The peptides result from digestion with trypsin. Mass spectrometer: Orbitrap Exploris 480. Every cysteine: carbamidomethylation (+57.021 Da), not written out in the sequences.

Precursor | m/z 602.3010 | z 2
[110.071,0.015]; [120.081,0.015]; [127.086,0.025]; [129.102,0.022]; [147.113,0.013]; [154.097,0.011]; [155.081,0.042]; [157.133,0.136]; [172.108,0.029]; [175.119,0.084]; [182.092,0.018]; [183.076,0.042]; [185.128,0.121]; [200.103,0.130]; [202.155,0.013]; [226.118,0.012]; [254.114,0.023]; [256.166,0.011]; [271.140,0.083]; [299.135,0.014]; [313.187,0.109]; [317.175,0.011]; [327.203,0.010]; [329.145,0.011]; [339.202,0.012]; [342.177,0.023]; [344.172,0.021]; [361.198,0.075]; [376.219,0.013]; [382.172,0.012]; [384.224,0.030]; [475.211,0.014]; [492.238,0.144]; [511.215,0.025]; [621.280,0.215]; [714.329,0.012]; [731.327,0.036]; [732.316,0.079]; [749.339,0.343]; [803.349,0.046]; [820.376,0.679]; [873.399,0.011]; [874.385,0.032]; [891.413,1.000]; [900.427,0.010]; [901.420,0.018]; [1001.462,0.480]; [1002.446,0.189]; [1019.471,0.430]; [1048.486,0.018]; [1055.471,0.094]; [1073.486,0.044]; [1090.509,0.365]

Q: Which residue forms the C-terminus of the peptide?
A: The residue is arginine (R).

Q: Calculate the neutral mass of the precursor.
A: 1202.587 Da, obtained as 2 × (m/z − 1.00728).

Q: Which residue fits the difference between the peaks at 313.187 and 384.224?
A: The residue mass of alanine (A) is 71.037, which matches the gap of 71.037.

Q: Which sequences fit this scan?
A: IAQAAQEMWR
Confidence: secure

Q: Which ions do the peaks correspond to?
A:
157.133	a2
172.108	int(AQ-CO)
175.119	y1
185.128	b2
200.103	int(AQ)
271.140	int(AQA)
313.187	b3
329.145	int(AQE)
342.177	int(AQAA)
344.172	y2-NH3
361.198	y2
384.224	b4
475.211	y3-NH3
492.238	y3
621.280	y4
731.327	y5-H2O
732.316	y5-NH3
749.339	y5
803.349	y6-NH3
820.376	y6
873.399	y7-H2O
874.385	y7-NH3
891.413	y7
1001.462	y8-H2O
1002.446	y8-NH3
1019.471	y8
1073.486	y9-NH3
1090.509	y9

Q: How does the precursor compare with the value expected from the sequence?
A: The m/z should be 602.3006 in theory, so the error is +0.7 ppm.

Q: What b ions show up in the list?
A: b2, b3 and b4.